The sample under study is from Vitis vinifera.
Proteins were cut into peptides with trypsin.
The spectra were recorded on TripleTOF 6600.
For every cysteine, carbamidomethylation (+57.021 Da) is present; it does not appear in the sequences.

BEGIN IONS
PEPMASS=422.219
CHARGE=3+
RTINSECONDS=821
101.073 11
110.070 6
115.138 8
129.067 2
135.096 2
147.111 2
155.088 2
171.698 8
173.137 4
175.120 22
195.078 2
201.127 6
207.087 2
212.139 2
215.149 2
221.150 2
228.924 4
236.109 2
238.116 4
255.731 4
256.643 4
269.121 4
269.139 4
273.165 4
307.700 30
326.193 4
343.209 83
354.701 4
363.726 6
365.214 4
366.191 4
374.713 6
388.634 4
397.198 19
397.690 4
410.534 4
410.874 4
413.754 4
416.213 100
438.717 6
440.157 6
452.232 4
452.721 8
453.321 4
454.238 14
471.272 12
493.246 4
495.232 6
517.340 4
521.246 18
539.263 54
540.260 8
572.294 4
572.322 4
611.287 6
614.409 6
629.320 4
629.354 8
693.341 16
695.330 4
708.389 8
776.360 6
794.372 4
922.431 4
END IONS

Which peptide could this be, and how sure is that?
GGSHTVPGTQPAR - 99%

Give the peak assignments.
immonium Q 101.07; immonium H 110.07; y1 175.12; int TV 201.13; y3-NH3 326.19; y3 343.21; y7-H2O++ 354.70; b9++ 397.69; precursor-H2O+++ 416.21; b10-H2O++ 452.72; y4-NH3 454.24; y4 471.27; b6-H2O 521.25; b6 539.26; b6 M+1 540.26; y5 572.32; y6 629.32; b8 693.34; y7-H2O 708.39; b9-H2O 776.36; b9 794.37; b10 922.43

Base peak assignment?
The peak at m/z 416.213 comes from precursor-H2O+++, that is, the whole peptide after loss of water.

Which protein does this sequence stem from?
Carboxypeptidase (VitviT2T_012028, A0ABY9CFX1), residues 426 to 438 (not unique: other genes encoding it, 8).